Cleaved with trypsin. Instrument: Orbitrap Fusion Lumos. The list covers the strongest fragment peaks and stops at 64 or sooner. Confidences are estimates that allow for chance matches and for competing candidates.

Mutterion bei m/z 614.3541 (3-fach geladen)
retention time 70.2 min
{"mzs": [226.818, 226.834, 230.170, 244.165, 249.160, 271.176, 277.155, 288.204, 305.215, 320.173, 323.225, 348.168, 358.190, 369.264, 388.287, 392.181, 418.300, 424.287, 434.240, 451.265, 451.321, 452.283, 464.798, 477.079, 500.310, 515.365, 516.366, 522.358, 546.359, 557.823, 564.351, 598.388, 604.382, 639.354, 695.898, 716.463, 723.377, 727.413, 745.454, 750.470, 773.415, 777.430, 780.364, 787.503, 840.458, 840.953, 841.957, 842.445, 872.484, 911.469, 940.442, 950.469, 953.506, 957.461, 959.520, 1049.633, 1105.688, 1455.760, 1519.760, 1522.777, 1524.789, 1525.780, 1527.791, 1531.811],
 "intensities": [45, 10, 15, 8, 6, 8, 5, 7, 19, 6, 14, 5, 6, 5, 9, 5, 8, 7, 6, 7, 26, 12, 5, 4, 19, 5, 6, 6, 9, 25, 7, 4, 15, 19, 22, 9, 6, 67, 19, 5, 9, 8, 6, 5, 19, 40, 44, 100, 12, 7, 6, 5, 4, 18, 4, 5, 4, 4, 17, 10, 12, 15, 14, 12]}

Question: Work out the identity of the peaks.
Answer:
288.20 → y2
451.27 → y3
564.35 → y4
727.41 → y5
842.45 → y6
957.46 → y7
452.28 → b1
500.31 → b3^2+
557.82 → b4^2+
639.35 → b5^2+
695.90 → b6^2+
777.43 → b7^2+
271.18 → y2-NH3
434.24 → y3-NH3
940.44 → y7-NH3
424.29 → a1
392.18 → int DYL
305.22 → whole tag

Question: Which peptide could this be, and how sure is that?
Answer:
- [TMTpro]-FK[TMTpro]N[Deamidated]DYLYLR: confident, 99%

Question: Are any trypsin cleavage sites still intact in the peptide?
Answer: After K2; 1 in total.

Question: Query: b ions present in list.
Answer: b1, b3, b4, b5, b6 and b7.